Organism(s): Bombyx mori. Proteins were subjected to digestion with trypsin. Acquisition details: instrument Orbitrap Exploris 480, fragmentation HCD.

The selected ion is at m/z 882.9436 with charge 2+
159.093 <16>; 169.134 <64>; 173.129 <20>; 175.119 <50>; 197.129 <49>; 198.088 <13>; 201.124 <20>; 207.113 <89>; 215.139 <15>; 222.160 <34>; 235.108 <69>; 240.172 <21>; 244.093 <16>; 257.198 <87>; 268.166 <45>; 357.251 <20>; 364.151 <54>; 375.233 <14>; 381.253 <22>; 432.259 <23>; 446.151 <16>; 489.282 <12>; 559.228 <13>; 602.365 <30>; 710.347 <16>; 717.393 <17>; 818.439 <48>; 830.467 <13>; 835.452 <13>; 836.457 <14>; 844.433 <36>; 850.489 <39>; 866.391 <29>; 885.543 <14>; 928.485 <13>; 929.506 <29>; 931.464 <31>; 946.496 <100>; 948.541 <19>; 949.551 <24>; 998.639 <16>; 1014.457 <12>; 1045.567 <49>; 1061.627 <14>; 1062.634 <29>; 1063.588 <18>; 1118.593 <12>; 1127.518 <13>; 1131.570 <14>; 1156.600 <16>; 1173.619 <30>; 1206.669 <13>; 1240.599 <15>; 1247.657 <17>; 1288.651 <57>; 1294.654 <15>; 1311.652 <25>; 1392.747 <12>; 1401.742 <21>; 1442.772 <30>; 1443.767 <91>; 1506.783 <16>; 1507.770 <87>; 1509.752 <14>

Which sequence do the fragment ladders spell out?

For precursor m/z 882.9436 and charge 2+: neutral mass 1763.873 Da.

Take water plus a proton (19.018) as the start and read the y series from the C-terminus:
y1 175.119: +156.101 = R
y3 375.233: +200.114 = perhaps L/I + S, or T + V (order unknown)
y4 489.282: +114.049 = N
y5 602.365: +113.083 = L/I
y6 717.393: +115.028 = D
y7 818.439: +101.046 = T
y8 946.496: +128.057 = Q
y9 1045.567: +99.071 = V
y10 1173.619: +128.052 = Q
y11 1288.651: +115.032 = D
y12 1401.742: +113.091 = L/I
The last y ion falls 363.14 short of MH+, which corresponds to unidentified residues

b ladder, read from the N-terminal end, beginning with a proton (1.007):
b2 235.108: +234.101 = perhaps A + Y, or F + S, or H + P (order unknown)
b3 364.151: +129.043 = E

So far the sequence reads (234.101 Da)ELDQVQTDLN(200.114 Da)R, with masses in place of the unread parts. I and L are not distinguished.

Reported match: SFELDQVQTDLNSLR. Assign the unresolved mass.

SF accounts for the 234.101 gap (calc. 234.100).
SL accounts for the 200.114 gap (calc. 200.116).
Calculated mass 1763.869 Da; observed 1763.873 Da.

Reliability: 99%
Peak annotations: 175.119 y1 | 375.233 y3 | 489.282 y4 | 602.365 y5 | 717.393 y6 | 818.439 y7 | 946.496 y8 | 1045.567 y9 | 1173.619 y10 | 1288.651 y11 | 1401.742 y12 | 235.108 b2 | 364.151 b3 | 928.485 y8-H2O | 1156.600 y10-NH3 | 207.113 a2